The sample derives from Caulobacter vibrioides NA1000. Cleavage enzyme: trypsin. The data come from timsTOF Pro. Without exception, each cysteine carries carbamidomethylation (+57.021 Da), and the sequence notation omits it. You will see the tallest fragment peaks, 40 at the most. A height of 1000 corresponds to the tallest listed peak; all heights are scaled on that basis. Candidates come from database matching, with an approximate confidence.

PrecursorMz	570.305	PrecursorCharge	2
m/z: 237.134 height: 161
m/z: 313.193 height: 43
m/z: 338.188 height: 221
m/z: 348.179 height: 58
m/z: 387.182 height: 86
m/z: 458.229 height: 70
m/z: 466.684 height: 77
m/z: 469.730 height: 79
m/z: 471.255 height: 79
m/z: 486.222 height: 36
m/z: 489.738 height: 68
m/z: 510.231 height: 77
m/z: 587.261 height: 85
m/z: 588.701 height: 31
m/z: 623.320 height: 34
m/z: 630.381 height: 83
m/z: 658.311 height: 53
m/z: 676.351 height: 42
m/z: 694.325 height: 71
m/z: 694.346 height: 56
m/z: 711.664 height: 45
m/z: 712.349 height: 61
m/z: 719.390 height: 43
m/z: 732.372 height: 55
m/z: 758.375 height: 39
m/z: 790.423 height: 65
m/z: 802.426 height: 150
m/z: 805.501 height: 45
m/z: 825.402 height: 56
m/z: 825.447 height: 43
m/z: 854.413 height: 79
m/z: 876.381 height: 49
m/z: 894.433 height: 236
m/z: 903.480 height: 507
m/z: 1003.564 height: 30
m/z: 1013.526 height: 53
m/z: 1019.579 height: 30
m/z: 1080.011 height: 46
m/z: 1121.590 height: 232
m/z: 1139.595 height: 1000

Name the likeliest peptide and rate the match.
  HVTGDIAEAVK (99%)

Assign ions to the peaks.
630.381,y6
802.426,y8
903.480,y9
237.134,b2
338.188,b3
510.231,b5
623.320,b6
694.346,b7
894.433,b9
676.351,b7-H2O

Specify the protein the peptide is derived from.
prephenate dehydrogenase (CCNA_02307, A0A0H3CA35), residues 57 to 67.